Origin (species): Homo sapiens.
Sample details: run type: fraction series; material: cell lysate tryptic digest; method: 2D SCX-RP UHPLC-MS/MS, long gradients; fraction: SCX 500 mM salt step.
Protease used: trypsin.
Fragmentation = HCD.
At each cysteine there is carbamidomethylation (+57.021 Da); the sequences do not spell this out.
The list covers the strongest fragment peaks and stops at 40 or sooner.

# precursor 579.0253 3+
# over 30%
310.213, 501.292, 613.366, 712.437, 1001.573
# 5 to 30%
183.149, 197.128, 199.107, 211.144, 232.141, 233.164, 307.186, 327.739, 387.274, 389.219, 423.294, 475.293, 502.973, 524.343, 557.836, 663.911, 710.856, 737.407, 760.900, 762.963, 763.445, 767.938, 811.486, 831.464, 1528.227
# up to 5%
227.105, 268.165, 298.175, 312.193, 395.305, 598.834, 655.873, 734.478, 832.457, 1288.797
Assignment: LPTPVLLPYKPQ[Deamidated]VIR - 99%
Modified residues: deamidation on Q12 | Elemental formula: C84H139N19O20 | Theoretical neutral mass: 1734.0444 Da | Backbone bonds with an ion: 8 of 14 | Neutral mass: 1734.054 Da | Residues whose order the peaks leave open: V5-L6, P8-K10, P11-Q12, V13-R15
Peak labels: y3 387.27, y5 613.37, y5^2 307.19, y8 1001.57, y8^2 501.29, y9^2 557.84, y11^2 663.91, y12^2 712.44, y12^3 475.29, y13^2 762.96, y14^2 811.49, b2 211.14, b3 312.19, b7 734.48, a2 183.15, int. PV 197.13, int. PT 199.11, int. PQ[Deamidated] 227.11, int. TPV 298.18, int. PVL 310.21, int. PYK 389.22, int. PVLL 423.29